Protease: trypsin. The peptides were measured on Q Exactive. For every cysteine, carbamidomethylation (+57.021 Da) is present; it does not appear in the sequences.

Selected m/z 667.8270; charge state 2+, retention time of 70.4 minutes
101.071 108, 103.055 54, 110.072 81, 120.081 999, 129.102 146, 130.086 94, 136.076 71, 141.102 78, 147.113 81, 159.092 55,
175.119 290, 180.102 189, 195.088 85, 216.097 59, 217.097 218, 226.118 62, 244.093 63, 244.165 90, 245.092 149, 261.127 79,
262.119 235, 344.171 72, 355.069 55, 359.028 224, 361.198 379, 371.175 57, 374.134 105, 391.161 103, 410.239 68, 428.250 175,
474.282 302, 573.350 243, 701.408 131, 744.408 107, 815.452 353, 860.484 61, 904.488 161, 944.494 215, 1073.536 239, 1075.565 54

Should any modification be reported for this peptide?
No.

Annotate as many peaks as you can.
101.071 → Imm-Q
120.081 → Imm-F
159.092 → Imm-W
175.119 → y1
216.097 → internal NE-CO
244.093 → internal NE
245.092 → b2-NH3
262.119 → b2
344.171 → y2-NH3
361.198 → y2
374.134 → b3-NH3
391.161 → b3
474.282 → y3
573.350 → y4
701.408 → y5
815.452 → y6
944.494 → y7
1073.536 → y8

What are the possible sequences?
  FNEENQVIWR, 99%

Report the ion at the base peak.
m/z 120.081: Imm-F, the immonium ion of phenylalanine.

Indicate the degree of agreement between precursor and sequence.
The calculated m/z is 667.8280, so the error is -1.5 ppm.